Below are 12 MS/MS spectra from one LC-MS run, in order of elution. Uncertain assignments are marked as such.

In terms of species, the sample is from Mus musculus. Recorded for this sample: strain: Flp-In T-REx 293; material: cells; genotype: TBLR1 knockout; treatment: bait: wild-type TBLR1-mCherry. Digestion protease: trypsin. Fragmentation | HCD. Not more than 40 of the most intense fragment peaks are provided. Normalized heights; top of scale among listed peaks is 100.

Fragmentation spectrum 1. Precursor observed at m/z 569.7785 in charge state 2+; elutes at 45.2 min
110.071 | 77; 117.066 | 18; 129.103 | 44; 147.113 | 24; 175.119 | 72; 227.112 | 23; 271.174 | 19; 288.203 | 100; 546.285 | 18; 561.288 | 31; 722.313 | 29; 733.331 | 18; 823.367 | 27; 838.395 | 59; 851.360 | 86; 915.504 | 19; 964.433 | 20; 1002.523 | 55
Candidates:
- [Carbamidomethyl]-SRYEEELR (prob. 70%)
Marked peaks: 117.066 = a1 | 175.119 = y1 | 271.174 = y2-NH3 | 288.203 = y2 | 546.285 = y4 | 722.313 = b5 | 838.395 = y6 | 851.360 = b6 | 964.433 = b7

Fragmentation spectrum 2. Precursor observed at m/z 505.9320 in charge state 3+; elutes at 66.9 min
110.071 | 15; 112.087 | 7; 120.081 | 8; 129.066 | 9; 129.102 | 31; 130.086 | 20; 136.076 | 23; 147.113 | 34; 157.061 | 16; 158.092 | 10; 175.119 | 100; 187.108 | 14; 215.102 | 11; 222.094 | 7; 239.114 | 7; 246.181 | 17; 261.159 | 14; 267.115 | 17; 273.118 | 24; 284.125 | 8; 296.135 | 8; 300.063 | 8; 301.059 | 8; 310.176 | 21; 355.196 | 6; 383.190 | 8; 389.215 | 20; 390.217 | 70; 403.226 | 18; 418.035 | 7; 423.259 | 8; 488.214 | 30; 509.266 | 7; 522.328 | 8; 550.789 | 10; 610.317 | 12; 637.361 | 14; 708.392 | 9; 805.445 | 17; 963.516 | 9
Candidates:
- [Carbamidomethyl]-GSITHGTPADVLYK (prob. 70%)
Marked peaks: 110.071 = imm(H) | 129.102 = y1-H2O | 130.086 = y1-NH3 | 136.076 = imm(Y) | 147.113 = y1 | 284.125 = PAD internal | 296.135 = THG internal | 310.176 = y2 | 383.190 = PADV internal | 403.226 = y7++ | 423.259 = y3 | 522.328 = y4 | 550.789 = y10++ | 637.361 = y5 | 708.392 = y6 | 805.445 = y7 | 963.516 = y9

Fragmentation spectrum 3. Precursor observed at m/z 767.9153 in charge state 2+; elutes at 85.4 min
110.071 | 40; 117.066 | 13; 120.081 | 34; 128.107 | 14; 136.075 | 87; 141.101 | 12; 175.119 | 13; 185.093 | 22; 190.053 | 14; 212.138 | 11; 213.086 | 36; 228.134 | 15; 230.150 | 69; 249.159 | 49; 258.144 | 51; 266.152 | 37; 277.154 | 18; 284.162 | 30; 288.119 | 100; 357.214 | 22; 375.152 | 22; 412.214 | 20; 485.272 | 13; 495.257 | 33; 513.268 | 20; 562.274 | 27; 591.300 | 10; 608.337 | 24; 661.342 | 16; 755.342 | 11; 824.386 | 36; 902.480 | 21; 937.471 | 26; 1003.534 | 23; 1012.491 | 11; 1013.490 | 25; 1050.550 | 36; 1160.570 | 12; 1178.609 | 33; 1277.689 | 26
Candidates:
- [Carbamidomethyl]-SIVQIIYDENRK (prob. 15%)
- [Carbamidomethyl]-SLVQIIYDENRK (prob. 15%)
The I/L forms fit the peaks equally well.
Marked peaks, taking the likeliest candidate: 117.066 = a1 | 136.075 = imm(Y) | 230.150 = a2 | 258.144 = b2 | 357.214 = b3 | 485.272 = b4 | 824.386 = y6 | 937.471 = y7 | 1050.550 = y8 | 1178.609 = y9 | 1277.689 = y10

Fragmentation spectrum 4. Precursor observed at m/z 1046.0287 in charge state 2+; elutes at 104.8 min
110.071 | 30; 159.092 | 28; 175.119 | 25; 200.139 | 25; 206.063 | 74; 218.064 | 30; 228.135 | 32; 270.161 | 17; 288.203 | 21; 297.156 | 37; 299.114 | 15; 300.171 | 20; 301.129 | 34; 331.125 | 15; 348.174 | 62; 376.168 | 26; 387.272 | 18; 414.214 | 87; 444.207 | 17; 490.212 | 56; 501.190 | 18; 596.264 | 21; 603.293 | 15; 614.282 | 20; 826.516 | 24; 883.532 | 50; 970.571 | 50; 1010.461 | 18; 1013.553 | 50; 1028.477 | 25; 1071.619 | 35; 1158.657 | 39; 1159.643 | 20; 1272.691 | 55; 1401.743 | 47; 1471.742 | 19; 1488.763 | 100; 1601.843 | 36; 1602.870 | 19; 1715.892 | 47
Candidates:
- [Carbamidomethyl]-C[Carbamidomethyl]LGSKQSDSSTPKPSSVLR (prob. 35%)
Marked peaks: 175.119 = y1 | 218.064 = b1 | 288.203 = y2 | 331.125 = QSD internal | 387.272 = y3 | 603.293 = b5 | 883.532 = y8 | 1071.619 = y10 | 1158.657 = y11 | 1471.742 = y14-NH3 | 1488.763 = y14

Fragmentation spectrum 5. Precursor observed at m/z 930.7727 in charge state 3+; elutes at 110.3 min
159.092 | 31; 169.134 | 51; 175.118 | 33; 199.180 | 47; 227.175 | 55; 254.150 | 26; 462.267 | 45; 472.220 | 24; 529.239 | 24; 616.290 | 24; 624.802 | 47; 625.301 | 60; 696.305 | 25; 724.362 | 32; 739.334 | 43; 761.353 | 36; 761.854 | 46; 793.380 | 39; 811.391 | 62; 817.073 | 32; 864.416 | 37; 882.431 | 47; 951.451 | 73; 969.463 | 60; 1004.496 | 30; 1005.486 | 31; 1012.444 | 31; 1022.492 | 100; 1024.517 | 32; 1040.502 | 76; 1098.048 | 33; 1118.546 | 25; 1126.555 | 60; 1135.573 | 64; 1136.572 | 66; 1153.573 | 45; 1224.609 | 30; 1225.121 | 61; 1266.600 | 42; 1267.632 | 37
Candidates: unidentified

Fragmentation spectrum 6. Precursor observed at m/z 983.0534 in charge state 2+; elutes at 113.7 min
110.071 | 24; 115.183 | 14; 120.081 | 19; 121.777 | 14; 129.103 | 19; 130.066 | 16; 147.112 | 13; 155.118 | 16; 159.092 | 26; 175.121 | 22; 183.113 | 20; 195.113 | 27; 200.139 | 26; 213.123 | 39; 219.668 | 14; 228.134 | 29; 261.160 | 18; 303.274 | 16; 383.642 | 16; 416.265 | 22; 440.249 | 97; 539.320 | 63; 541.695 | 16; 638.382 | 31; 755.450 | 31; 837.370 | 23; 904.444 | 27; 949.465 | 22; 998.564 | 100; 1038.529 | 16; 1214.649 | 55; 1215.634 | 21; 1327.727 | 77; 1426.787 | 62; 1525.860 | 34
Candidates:
- [Acetyl]-LGVQVVITDPEKLDQIR (prob. 85%)
Chemical formula: C87H149N23O28 | Calculated monoisotopic mass: 1964.0942 Da | Precursor mass error: -1.0 ppm | Taxon: Mus musculus
Marked peaks: 175.121 = y1 | 195.113 = b2-H2O | 200.139 = VQ-CO internal | 213.123 = b2 | 228.134 = VQ internal | 416.265 = y3 | 440.249 = b4 | 539.320 = b5 | 638.382 = b6 | 755.450 = y6-NH3 | 998.564 = y8 | 1214.649 = y10 | 1327.727 = y11 | 1426.787 = y12 | 1525.860 = y13

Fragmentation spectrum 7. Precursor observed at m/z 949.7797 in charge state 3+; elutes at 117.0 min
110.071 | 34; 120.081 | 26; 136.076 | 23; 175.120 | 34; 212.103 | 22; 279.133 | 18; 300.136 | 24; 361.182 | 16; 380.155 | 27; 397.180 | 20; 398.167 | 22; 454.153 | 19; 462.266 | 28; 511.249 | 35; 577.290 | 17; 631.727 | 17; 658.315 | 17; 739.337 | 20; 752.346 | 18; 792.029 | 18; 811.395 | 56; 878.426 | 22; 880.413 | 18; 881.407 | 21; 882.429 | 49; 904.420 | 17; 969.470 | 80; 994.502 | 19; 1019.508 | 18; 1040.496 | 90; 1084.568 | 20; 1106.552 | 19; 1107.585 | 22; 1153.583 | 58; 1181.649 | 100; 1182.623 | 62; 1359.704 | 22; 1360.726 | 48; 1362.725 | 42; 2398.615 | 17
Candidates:
- [Delta:H(2)C(2)]-WSPTGPGTNNPNANLM[Oxidation]LASASFDSTVR (prob. 35%)
Marked peaks: 120.081 = imm(F) | 175.120 = y1 | 212.103 = GPG internal | 300.136 = b2 | 397.180 = b3 | 462.266 = y4 | 511.249 = PTGPGT internal | 577.290 = y5 | 811.395 = y7 | 882.429 = y8 | 969.470 = y9 | 1040.496 = y10 | 1153.583 = y11

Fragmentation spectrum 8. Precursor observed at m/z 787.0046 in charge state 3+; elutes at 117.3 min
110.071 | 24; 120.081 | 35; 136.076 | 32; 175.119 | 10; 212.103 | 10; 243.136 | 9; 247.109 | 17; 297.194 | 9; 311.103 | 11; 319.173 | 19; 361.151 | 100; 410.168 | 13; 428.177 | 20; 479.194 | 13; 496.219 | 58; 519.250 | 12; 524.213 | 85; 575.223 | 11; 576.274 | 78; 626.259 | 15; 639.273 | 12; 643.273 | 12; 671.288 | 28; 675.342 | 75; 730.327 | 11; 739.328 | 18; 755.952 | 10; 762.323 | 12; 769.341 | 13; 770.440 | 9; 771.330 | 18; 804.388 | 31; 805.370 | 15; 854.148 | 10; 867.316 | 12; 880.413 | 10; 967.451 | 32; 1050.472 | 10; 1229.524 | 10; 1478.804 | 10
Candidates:
- [Delta:H(2)C(2)]-YGNYFFPGTGDM[Oxidation]YEVGAESGR (prob. 85%)
Calculated monoisotopic mass: 2357.9899 Da | Precursor mass error: +0.9 ppm | Taxon: Mus musculus
Marked peaks: 120.081 = imm(F) | 136.076 = imm(Y) | 175.119 = y1 | 247.109 = b2 | 319.173 = y3 | 361.151 = b3 | 428.177 = PGTGD internal | 496.219 = a4 | 519.250 = y5 | 524.213 = b4 | 576.274 = y6 | 671.288 = b5 | 675.342 = y7 | 739.328 = y15-CH4SO++ | 762.323 = y15-H2O++ | 771.330 = y15++ | 804.388 = y8 | 967.451 = y9 | 1229.524 = y11

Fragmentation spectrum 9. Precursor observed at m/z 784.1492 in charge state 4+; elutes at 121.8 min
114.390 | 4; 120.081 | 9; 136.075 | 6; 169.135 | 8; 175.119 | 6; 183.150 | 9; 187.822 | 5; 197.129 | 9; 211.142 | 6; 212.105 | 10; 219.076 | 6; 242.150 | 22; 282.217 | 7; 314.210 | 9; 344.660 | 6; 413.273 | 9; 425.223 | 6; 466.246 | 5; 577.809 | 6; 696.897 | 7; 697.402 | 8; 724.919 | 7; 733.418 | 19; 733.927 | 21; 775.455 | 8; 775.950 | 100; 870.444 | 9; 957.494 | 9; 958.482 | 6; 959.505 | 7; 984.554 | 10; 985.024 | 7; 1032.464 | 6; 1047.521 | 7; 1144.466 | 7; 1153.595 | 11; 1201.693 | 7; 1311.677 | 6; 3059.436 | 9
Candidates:
- AAVIPPMVSC[Carbamidomethyl]TPC[Carbamidomethyl]NIPIGTPVSGYALYQR isolated at M+1 (prob. 90%)
Chemical formula: C139H222N36O40S3 | Calculated monoisotopic mass: 3131.5606 Da | Taxon: Mus musculus
Marked peaks: 136.075 = imm(Y) | 175.119 = y1 | 242.150 = b3 | 466.246 = y3 | 870.444 = y7 | 957.494 = y8 | 1153.595 = y10 | 1311.677 = y12

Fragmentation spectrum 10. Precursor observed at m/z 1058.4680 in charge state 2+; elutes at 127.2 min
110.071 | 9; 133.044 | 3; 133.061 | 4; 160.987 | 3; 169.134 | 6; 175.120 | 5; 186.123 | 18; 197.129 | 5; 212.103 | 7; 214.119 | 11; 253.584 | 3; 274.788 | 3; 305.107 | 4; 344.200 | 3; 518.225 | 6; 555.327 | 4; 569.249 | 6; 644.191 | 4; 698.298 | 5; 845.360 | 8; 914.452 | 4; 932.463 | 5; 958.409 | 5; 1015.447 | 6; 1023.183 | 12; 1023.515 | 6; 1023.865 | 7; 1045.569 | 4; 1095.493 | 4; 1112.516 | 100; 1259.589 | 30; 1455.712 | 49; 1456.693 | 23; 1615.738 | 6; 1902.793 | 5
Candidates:
- NVGDDC[Carbamidomethyl]PVFPGLFEFC[Carbamidomethyl]SR (prob. 99%)
Chemical formula: C93H134N24O29S2 | Calculated monoisotopic mass: 2114.9190 Da | Precursor mass error: +1.2 ppm | Taxon: Mus musculus
Marked peaks: 133.044 = imm(C(cam)) | 169.134 = PV-CO internal | 175.120 = y1 | 186.123 = a2 | 197.129 = PV internal | 214.119 = b2 | 569.249 = y4 | 644.191 = b6-NH3 | 698.298 = y5 | 845.360 = y6 | 1015.447 = y8 | 1095.493 = y9-NH3 | 1112.516 = y9 | 1259.589 = y10 | 1455.712 = y12 | 1615.738 = y13 | 1902.793 = y16

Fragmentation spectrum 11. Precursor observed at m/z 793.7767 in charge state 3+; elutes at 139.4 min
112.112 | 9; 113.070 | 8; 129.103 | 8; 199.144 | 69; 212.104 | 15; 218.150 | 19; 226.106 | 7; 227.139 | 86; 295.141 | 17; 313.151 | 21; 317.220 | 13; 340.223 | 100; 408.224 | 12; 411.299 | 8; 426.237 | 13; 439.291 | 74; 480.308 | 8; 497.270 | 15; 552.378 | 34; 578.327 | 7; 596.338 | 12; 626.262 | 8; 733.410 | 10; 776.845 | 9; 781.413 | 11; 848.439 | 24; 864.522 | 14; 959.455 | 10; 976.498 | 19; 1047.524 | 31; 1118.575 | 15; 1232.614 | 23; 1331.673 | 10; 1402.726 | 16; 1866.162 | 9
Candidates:
- [Delta:H(2)C(2)]-SLLVIPNTLAVNAAQDSTDLVAK (prob. 90%)
Calculated monoisotopic mass: 2378.3057 Da | Precursor mass error: +1.1 ppm | Taxon: Mus musculus
Marked peaks: 129.103 = y1-H2O | 199.144 = a2 | 212.104 = PN internal | 218.150 = y2 | 227.139 = b2 | 295.141 = PNT-H2O internal | 313.151 = PNT internal | 317.220 = y3 | 340.223 = b3 | 411.299 = a4 | 426.237 = IPNT internal | 439.291 = b4 | 497.270 = PNTLA internal | 552.378 = b5 | 596.338 = PNTLAV internal | 733.410 = y7 | 848.439 = y8 | 864.522 = b8 | 976.498 = y9 | 1047.524 = y10 | 1118.575 = y11 | 1232.614 = y12 | 1331.673 = y13 | 1402.726 = y14

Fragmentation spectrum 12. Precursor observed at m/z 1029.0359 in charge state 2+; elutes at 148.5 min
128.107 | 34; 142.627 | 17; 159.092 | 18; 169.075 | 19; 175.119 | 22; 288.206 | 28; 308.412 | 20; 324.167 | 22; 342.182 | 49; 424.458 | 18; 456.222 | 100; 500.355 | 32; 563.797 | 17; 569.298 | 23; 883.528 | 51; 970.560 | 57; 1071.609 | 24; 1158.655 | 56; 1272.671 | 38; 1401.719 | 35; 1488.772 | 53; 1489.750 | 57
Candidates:
- [Acetyl]-IWNLSENSTSGPTQLVLR (prob. 80%)
Marked peaks: 128.107 = a1 | 159.092 = imm(W) | 175.119 = y1 | 288.206 = y2 | 324.167 = b2-H2O | 342.182 = b2 | 456.222 = b3 | 500.355 = y4 | 569.298 = b4 | 883.528 = y8 | 970.560 = y9 | 1071.609 = y10 | 1158.655 = y11 | 1272.671 = y12 | 1401.719 = y13 | 1488.772 = y14